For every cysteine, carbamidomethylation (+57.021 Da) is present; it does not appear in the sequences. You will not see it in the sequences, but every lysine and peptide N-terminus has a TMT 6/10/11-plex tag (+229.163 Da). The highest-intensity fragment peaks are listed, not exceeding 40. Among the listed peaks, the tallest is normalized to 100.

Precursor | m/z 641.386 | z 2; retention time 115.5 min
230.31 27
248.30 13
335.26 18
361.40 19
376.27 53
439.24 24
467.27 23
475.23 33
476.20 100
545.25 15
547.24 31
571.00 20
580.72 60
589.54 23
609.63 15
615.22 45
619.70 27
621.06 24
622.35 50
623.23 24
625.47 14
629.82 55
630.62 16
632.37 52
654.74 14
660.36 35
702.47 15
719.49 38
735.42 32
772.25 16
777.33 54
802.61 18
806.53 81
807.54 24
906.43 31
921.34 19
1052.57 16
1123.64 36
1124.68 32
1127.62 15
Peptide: MDALFVK
Assignment confidence: 99%
Modifications: only the fixed ones
Chemical formula: C54[13C]8H102N10[15N]2O14S
Theoretical neutral mass: 1280.7568 Da
Intensity explained: 43%
Bonds covered: 5 of 6
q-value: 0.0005
Order taken from the database: M1-D2
Explained peaks:
230.31 27 ?
248.30 13 ?
335.26 18 ?
361.40 19 ?
376.27 53 y1
439.24 24 ?
467.27 23 ?
475.23 33 y2
476.20 100 b2
545.25 15 ?
547.24 31 b3
571.00 20 ?
580.72 60 ?
589.54 23 ?
609.63 15 ?
615.22 45 ?
619.70 27 ?
621.06 24 ?
622.35 50 y3
623.23 24 y3 13C
625.47 14 ?
629.82 55 ?
630.62 16 ?
632.37 52 prec-H2O²⁺
654.74 14 ?
660.36 35 b4
702.47 15 ?
719.49 38 ?
735.42 32 y4
772.25 16 ?
777.33 54 ?
802.61 18 ?
806.53 81 y5
807.54 24 y5 13C
906.43 31 b6
921.34 19 ?
1052.57 16 ?
1123.64 36 ?
1124.68 32 ?
1127.62 15 ?

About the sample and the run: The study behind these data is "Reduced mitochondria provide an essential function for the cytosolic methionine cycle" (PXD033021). The analysed material came from Paratrimastix pyriformis. Sample conditions: material: cells; tmt channels: differential centrifugation subcellular fractions (LOPIT). Cleavage enzyme: trypsin. Mass spectrometer: Orbitrap Fusion. Fragmentation method: CID. Fragment tolerance: 0.5 m/z.